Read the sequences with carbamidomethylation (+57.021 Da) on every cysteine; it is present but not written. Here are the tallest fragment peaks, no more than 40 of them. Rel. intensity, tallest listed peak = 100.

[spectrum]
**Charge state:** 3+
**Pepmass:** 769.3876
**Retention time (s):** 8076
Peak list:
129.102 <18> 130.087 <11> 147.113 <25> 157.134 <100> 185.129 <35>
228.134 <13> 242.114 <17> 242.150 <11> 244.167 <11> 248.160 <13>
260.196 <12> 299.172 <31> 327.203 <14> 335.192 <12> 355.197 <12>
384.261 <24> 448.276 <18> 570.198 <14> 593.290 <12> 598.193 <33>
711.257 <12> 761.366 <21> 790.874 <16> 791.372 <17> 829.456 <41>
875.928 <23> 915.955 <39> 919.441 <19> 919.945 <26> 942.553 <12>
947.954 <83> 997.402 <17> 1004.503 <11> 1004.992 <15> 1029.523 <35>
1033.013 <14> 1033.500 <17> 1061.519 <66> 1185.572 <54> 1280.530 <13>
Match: ALGGLGSGICPNRETLM[+15.9949]DLSTK - 99%
PTMs: oxidation on M17
Elemental formula: C95H164N28O34S2
Calculated monoisotopic mass: 2305.1406 Da
Share of listed intensity explained: 64%
From protein: Carbamoyl-phosphate synthase [ammonia], mitochondrial (CPS1, P31327)
Residues: 591-612
Species: Homo sapiens
Neutral mass: 2305.141 Da
Assignments: a2 (157.134), y17^2+ (947.954), y20^2+ (1061.519), y17-CH4SO^2+ (915.955), b2 (185.129), y20-CH4SO^2+ (1029.523), b4 (299.172), y16^2+ 13C (919.945), y1 (147.113), y15^2+ (875.928), y16^2+ (919.441), y4 (448.276), y1-H2O (129.102), y13^2+ 13C (791.372), y13^2+ (790.874), y19^2+ (1033.013), y2 (248.160), LGG internal (228.134), y3 (335.192), y1-NH3 (130.087), y18^2+ (1004.503), b3 (242.150)

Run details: The sample was taken from Homo sapiens. The sample: method: Q Exactive, LC-MS/MS. Which fragmentation method? HCD.